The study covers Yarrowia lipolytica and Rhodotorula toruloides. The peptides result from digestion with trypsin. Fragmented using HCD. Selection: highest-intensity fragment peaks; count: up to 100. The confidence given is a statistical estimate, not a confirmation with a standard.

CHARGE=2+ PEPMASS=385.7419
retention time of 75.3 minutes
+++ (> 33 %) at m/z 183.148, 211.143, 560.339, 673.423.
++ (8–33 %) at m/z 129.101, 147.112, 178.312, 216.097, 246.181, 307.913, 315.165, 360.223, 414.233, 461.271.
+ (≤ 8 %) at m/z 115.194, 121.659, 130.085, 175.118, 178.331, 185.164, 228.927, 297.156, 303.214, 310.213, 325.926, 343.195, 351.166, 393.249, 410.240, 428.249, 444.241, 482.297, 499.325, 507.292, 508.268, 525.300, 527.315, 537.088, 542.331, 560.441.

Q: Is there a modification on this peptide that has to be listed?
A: No, none to report.

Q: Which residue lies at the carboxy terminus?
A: Lysine, written K.

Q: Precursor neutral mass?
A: 769.469 Da, which is the difference m/z − 1.00728 multiplied by 2.

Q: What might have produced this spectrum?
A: PLVTNVK (confidence 0.99)

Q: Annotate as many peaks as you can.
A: y5 = 560.339 | a2 = 183.148 | y6 = 673.423 | b2 = 211.143 | y4 = 461.271 | VTN internal = 315.165 | y1 = 147.112 | TN internal = 216.097 | y2 = 246.181 | VTNV internal = 414.233 | y1-H2O = 129.101 | y3 = 360.223 | y1-NH3 = 130.085 | b3 = 310.213 | y4-NH3 = 444.241 | b5 = 525.300 | LVTN internal = 428.249 | y3-NH3 = 343.195 | VTN-H2O internal = 297.156 | b5-H2O = 507.292 | y5-H2O = 542.331 | b4-H2O = 393.249

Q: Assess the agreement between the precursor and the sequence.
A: -0.7 ppm, based on a calculated m/z of 385.7422.

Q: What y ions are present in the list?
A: y1, y2, y3, y4, y5 and y6.

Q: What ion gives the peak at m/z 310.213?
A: At m/z 310.213 the ion is b3, which denotes the first 3 residues (PLV), charge 1+.

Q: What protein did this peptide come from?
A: Pyrimidine-specific carbamoyl phosphate synthase-aspartate carbamoyl transferase (YALI1_E11768g, A0A1D8NHR9, Yarrowia lipolytica), residues 1444 to 1450 (shared; other genes: 5).